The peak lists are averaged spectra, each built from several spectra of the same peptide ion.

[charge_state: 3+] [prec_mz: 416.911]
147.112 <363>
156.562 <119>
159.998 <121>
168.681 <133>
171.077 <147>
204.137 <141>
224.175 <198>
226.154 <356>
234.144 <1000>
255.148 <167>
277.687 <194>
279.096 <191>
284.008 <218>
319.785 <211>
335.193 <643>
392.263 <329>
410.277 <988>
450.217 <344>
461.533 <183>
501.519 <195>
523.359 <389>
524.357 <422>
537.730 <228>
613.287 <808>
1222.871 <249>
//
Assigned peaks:
147.11	y1 +K
234.14	y2 +S
335.19	y3 +T
450.22	y4 +D
613.29	y5 +Y
410.28	b4
523.36	b5 +L
392.26	b4-H2O
226.15	internal PK
279.10	internal YD
Sequence: APKLLIYDTSK (high, 99%)
Theoretical neutral mass: 1247.7125 Da
Bonds covered: 7 of 10

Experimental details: Fragmentation was carried out by HCD.